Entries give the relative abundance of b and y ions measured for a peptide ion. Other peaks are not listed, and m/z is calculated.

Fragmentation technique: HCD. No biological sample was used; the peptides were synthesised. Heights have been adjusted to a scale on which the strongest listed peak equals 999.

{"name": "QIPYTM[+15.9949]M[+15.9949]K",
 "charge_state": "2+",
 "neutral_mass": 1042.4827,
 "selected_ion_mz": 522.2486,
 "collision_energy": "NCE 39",
 "x": [802.3474, 705.2946, 542.2313, 441.1836, 401.6773, 339.2027, 294.1482, 242.1499, 147.1128],
 "h": [999, 593, 998, 448, 560, 21, 762, 528, 227],
 "assignment": ["y6", "y5", "y4", "y3", "y6(2+)", "b3", "y2", "b2", "y1"]}

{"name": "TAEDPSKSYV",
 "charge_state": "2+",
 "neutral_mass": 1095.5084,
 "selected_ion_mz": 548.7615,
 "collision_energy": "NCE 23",
 "x": [995.4680, 979.4367, 924.4309, 816.3734, 795.3883, 729.3414, 680.3614, 601.2464, 583.3086, 514.2144, 498.2376, 496.2766, 490.2220, 462.7191, 417.1616, 408.6903, 398.1978, 368.1816, 365.1743, 340.6843, 302.1347, 281.1496, 173.0921, 118.0863],
 "h": [58, 485, 815, 305, 492, 84, 999, 21, 52, 14, 53, 33, 122, 155, 450, 40, 18, 40, 7, 105, 278, 116, 848, 303],
 "assignment": ["y9", "b9", "y8", "b8", "y7", "b7", "y6", "b6", "y5", "b5", "y9(2+)", "y4", "b9(2+)", "y8(2+)", "b4", "b8(2+)", "y7(2+)", "y3", "b7(2+)", "y6(2+)", "b3", "y2", "b2", "y1"]}

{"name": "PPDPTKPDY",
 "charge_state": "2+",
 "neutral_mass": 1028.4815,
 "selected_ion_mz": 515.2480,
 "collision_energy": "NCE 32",
 "x": [932.4360, 848.4149, 835.3832, 720.3563, 636.3351, 623.3035, 522.2559, 508.2402, 466.7216, 424.7111, 418.1953, 407.1925, 394.1609, 367.1976, 360.6818, 318.6712, 310.1397, 297.1081, 195.1128, 182.0812],
 "h": [330, 43, 203, 999, 535, 57, 132, 86, 490, 347, 14, 30, 538, 82, 188, 13, 404, 74, 68, 72],
 "assignment": ["y8", "b8", "y7", "y6", "b6", "y5", "y4", "b5", "y8(2+)", "b8(2+)", "y7(2+)", "b4", "y3", "b7(2+)", "y6(2+)", "b6(2+)", "b3", "y2", "b2", "y1"]}

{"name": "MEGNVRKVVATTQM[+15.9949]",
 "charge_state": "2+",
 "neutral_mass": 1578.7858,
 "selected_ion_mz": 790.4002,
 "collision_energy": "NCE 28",
 "x": [1286.6885, 1185.6409, 1084.5931, 1013.5561, 914.4877, 815.4193, 707.8772, 666.3127, 660.3586, 567.2443, 496.2072, 395.1595, 294.1118, 261.0904, 166.0532],
 "h": [436, 408, 742, 999, 379, 156, 622, 198, 657, 380, 344, 547, 555, 235, 965],
 "assignment": ["b12", "b11", "b10", "b9", "b8", "b7", "b13(2+)", "y6", "y12(2+)", "y5", "y4", "y3", "y2", "b2", "y1"]}

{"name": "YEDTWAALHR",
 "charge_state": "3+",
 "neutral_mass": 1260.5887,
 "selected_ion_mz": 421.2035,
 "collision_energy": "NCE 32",
 "x": [854.4631, 753.4155, 567.3362, 549.7700, 509.1878, 496.2990, 485.2487, 427.7352, 425.2619, 408.1401, 377.2114, 312.1779, 293.1132, 284.1717, 248.6532, 213.1346, 175.1190, 156.5926],
 "h": [54, 287, 999, 34, 35, 820, 30, 35, 379, 48, 74, 361, 134, 41, 47, 59, 376, 47],
 "assignment": ["y7", "y6", "y5", "y9(2+)", "b4", "y4", "y8(2+)", "y7(2+)", "y3", "b3", "y6(2+)", "y2", "b2", "y5(2+)", "y4(2+)", "y3(2+)", "y1", "y2(2+)"]}

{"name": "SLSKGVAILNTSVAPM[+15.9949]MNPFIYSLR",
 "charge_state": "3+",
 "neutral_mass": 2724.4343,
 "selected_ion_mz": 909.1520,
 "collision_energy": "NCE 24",
 "x": [1455.7123, 1384.6752, 1341.7737, 1270.7366, 1171.6681, 1009.5466, 983.5884, 895.5036, 869.5455, 756.4614, 728.3598, 692.8412, 671.3904, 643.3774, 586.3377, 572.3402, 542.8217, 538.2984, 492.2979, 375.2350, 201.1234, 175.1190],
 "h": [203, 718, 257, 130, 71, 102, 91, 286, 87, 167, 383, 999, 56, 70, 57, 95, 117, 212, 74, 124, 63, 68],
 "assignment": ["y12", "y11", "b14", "b13", "b12", "y8", "b10", "y7", "b9", "b8", "y12(2+)", "y11(2+)", "b14(2+)", "b7", "b12(2+)", "b6", "b11(2+)", "y4", "b10(2+)", "y3", "b2", "y1"]}

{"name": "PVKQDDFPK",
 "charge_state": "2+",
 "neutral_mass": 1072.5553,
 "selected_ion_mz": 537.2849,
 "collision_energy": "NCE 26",
 "x": [976.5098, 877.4414, 830.4043, 749.3464, 683.3359, 621.2878, 568.3090, 506.2609, 488.7585, 464.2322, 439.2243, 391.2340, 325.2234, 244.1656, 197.1284, 147.1128],
 "h": [181, 999, 285, 353, 347, 149, 195, 181, 198, 24, 548, 352, 88, 377, 334, 112],
 "assignment": ["y8", "y7", "b7", "y6", "b6", "y5", "b5", "y4", "y8(2+)", "b8(2+)", "y7(2+)", "y3", "b3", "y2", "b2", "y1"]}

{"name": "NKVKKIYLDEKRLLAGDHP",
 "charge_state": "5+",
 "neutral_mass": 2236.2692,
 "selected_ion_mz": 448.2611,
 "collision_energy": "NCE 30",
 "x": [884.4912, 820.4437, 763.9017, 711.4875, 682.3701, 662.3896, 632.6949, 625.8280, 616.3559, 598.4035, 589.9966, 581.3611, 568.3146, 551.8346, 547.2983, 509.6036, 503.7932, 496.2150, 470.3085, 439.7458, 437.7791, 425.1779, 417.5544, 379.2121, 368.1565, 342.2136, 336.1979, 299.7054, 253.1295, 248.6112, 243.1452, 116.0706],
 "h": [34, 14, 79, 24, 122, 205, 29, 163, 18, 29, 35, 34, 117, 282, 55, 92, 80, 245, 42, 38, 65, 202, 17, 492, 23, 158, 32, 72, 76, 20, 154, 999],
 "assignment": ["y15(2+)", "y14(2+)", "y13(2+)", "b6", "y12(2+)", "b17(3+)", "y16(3+)", "y11(2+)", "b10(2+)", "b5", "y15(3+)", "b14(3+)", "y10(2+)", "b9(2+)", "y14(3+)", "y13(3+)", "y9(2+)", "y5", "b4", "y8(2+)", "b7(2+)", "y4", "y11(3+)", "y10(3+)", "y3", "b3", "y9(3+)", "b5(2+)", "y2", "y5(2+)", "b2", "y1"]}

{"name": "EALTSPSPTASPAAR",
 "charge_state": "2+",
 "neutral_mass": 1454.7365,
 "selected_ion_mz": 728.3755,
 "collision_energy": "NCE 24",
 "x": [1281.6321, 1255.6641, 1210.5950, 1142.5801, 1041.5323, 954.5003, 884.4360, 857.4476, 770.4155, 686.3356, 673.3628, 663.8542, 628.3357, 599.3035, 572.3151, 571.7936, 521.2698, 502.2508, 501.2780, 477.7538, 429.2274, 415.2187, 414.2459, 385.7114, 337.1850, 317.1932, 314.1711, 246.1561, 201.0870, 175.1190],
 "h": [3, 9, 2, 166, 290, 999, 4, 53, 177, 25, 8, 11, 91, 8, 31, 61, 130, 129, 57, 210, 10, 96, 71, 38, 3, 2, 112, 4, 112, 14],
 "assignment": ["b14", "y13", "b13", "y12", "y11", "y10", "b9", "y9", "y8", "b7", "y7", "y14(2+)", "y13(2+)", "b6", "y6", "y12(2+)", "y11(2+)", "b5", "y5", "y10(2+)", "y9(2+)", "b4", "y4", "y8(2+)", "y7(2+)", "y3", "b3", "y2", "b2", "y1"]}

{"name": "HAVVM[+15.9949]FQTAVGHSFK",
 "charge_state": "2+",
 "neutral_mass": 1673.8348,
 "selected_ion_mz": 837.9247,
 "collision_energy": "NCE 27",
 "x": [1537.7832, 1466.7461, 1367.6776, 1294.6361, 1268.6093, 1157.5771, 1121.5739, 1100.5558, 1001.4873, 974.5054, 930.4502, 846.4468, 829.4025, 769.3952, 764.8719, 745.3992, 733.8766, 701.3439, 691.3377, 684.3425, 674.3621, 647.8217, 634.8082, 575.2936, 554.2755, 518.2722, 465.7287, 407.2401, 381.2133, 308.1717, 294.1812, 209.1033, 147.1128],
 "h": [65, 274, 315, 50, 222, 81, 209, 127, 71, 121, 44, 161, 599, 93, 92, 121, 79, 103, 209, 34, 125, 101, 36, 318, 117, 98, 16, 324, 229, 574, 53, 999, 34],
 "assignment": ["y14", "y13", "y12", "b12", "y11", "b11", "y10", "b10", "b9", "y9", "b8", "y8", "b7", "y14(2+)", "b14(2+)", "y7", "y13(2+)", "b6", "b13(2+)", "y12(2+)", "y6", "b12(2+)", "y11(2+)", "y5", "b5", "y4", "b8(2+)", "b4", "y3", "b3", "y2", "b2", "y1"]}